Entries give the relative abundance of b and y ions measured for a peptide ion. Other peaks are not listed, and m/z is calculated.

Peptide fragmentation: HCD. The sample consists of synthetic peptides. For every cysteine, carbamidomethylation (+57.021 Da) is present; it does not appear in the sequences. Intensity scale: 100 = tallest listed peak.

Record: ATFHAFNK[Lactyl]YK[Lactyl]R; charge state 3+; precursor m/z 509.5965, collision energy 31
173.092   18 = b2, 175.119   64 = y1, 269.653   11 = y3^2, 369.711   3 = y4^2, 375.235   75 = y2,
457.219   23 = b4, 495.246   9 = b8^2, 528.257   15 = b5, 538.298   100 = y3, 604.315   25 = y8^2,
675.325   13 = b6, 677.849   16 = y9^2, 728.373   9 = y10^2, 738.414   18 = y4, 789.368   15 = b7,
852.457   15 = y5, 989.484   3 = b8, 999.526   4 = y6, 1070.563   18 = y7, 1152.547   4 = b9

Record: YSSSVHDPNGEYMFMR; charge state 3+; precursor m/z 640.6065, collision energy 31
175.119   41 = y1, 251.103   40 = b2, 292.638   3 = y4^2, 306.159   20 = y2, 374.169   1 = y5^2,
388.664   5 = b7^2, 425.167   1 = b4, 453.228   45 = y3, 467.202   11 = y7^2, 522.723   2 = b10^2,
572.749   8 = y9^2, 584.268   71 = y4, 630.263   1 = y10^2, 661.294   8 = b6, 698.792   40 = y11^2,
747.332   83 = y5, 748.326   27 = y12^2, 776.321   11 = b7, 791.842   3 = y13^2, 835.359   35 = y14^2,
873.374   1 = b8, 876.374   13 = y6, 878.875   30 = y15^2, 933.396   28 = y7, 987.417   1 = b9,
1044.438   8 = b10, 1047.439   8 = y8, 1144.491   100 = y9, 1173.481   4 = b11, 1259.518   22 = y10,
1336.544   1 = b12, 1396.577   11 = y11

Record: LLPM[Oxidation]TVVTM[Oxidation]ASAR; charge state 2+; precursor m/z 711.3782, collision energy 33
175.119   47 = y1, 227.175   9 = b2, 333.188   6 = y3, 404.225   6 = y4, 476.250   5 = y9^2,
551.261   7 = y5, 598.294   100 = y11^2, 652.308   34 = y6, 751.377   51 = y7, 850.445   24 = y8,
951.493   63 = y9, 1098.528   8 = y10, 1195.581   13 = y11

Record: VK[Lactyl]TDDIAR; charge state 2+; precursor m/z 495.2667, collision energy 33
175.119   12 = y1, 246.156   4 = y2, 300.192   14 = b2, 359.240   16 = y3, 401.239   2 = b3,
445.733   10 = y7^2, 474.267   15 = y4, 589.294   18 = y5, 631.293   1 = b5, 690.342   100 = y6,
815.415   1 = b7, 890.458   30 = y7

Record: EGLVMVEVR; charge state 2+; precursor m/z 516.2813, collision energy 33
175.119   21 = y1, 187.071   23 = b2, 274.187   25 = y2, 300.155   15 = b3, 317.173   2 = y5^2,
366.707   1 = y6^2, 399.224   1 = b4, 403.230   18 = y3, 502.298   42 = y4, 633.339   100 = y5,
732.407   47 = y6, 845.491   6 = y7, 902.513   4 = y8

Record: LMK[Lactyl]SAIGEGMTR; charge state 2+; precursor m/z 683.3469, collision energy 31
175.119   81 = y1, 245.132   45 = b2, 276.167   18 = y2, 407.207   5 = y3, 445.248   72 = b3,
461.227   5 = y9^2, 464.229   34 = y4, 480.247   8 = b9^2, 532.280   8 = b4, 561.285   8 = y10^2,
593.271   10 = y5, 603.317   6 = b5, 626.805   2 = y11^2, 650.293   100 = y6, 716.401   3 = b6,
763.377   34 = y7, 773.423   1 = b7, 834.414   43 = y8, 902.465   2 = b8, 921.446   98 = y9,
959.487   1 = b9, 1121.562   33 = y10

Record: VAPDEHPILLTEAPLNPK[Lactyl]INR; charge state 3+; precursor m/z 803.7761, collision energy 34
171.113   45 = b2, 175.119   100 = y1, 268.166   11 = b3, 289.162   34 = y2, 407.233   10 = y6^2,
486.761   10 = b9^2, 602.362   8 = y4, 612.341   10 = y10^2, 859.431   29 = b8, 972.515   68 = b9,
1071.581   13 = y18^2, 1085.599   43 = b10, 1186.647   22 = b11, 1315.689   34 = b12, 1386.726   58 = b13

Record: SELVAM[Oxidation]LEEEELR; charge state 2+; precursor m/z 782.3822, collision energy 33
175.119   21 = y1, 217.082   100 = b2, 288.203   16 = y2, 330.166   78 = b3, 417.246   7 = y3,
429.234   11 = b4, 500.271   5 = b5, 532.750   3 = y8^2, 546.288   11 = y4, 647.307   2 = b6,
675.331   18 = y5, 760.391   2 = b7, 804.373   33 = y6, 917.457   42 = y7, 1064.493   24 = y8,
1135.530   61 = y9, 1234.598   18 = y10, 1347.682   3 = y11

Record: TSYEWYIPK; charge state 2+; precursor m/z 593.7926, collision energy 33
147.113   15 = y1, 189.087   22 = b2, 244.166   100 = y2, 352.150   2 = b3, 357.250   15 = y3,
418.221   1 = y6^2, 481.193   4 = b4, 520.313   8 = y4, 667.272   2 = b5, 706.392   24 = y5,
830.336   1 = b6, 835.435   19 = y6, 998.498   15 = y7, 1085.530   6 = y8